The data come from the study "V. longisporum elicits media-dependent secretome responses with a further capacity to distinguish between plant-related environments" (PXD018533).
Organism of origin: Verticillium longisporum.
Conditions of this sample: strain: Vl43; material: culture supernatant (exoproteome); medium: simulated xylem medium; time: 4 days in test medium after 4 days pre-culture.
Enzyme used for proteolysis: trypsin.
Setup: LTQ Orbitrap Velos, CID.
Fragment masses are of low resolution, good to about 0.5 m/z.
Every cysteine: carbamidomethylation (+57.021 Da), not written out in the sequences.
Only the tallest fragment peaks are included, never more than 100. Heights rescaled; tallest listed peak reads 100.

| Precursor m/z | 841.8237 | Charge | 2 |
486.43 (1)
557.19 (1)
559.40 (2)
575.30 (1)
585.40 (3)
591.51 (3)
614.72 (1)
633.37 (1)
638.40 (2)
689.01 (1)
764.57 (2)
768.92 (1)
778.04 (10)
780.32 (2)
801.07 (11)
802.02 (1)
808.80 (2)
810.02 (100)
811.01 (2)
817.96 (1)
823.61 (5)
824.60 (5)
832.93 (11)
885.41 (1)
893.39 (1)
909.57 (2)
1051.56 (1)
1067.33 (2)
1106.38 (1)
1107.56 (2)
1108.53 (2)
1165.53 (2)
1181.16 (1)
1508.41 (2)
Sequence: (pyro)-QMM(ox)QGGGTEMM(ox)SSHR
Confidence in the match: about even, 45%
Could also be: (pyro)-QM(ox)MQGGGTEMM(ox)SSHR (about even, 40%); (pyro)-QMM(ox)QGGGTEM(ox)MSSHR (less likely, 5%); (pyro)-QM(ox)MQGGGTEM(ox)MSSHR (less likely, 5%)
These differ only in where the modification sits.
Organism: Verticillium longisporum
Measured neutral mass: 1681.633 Da
Fragment ions for the leading candidate: y5+ (633.37) | parent-H2O++ (832.93) | y11+ (1165.53)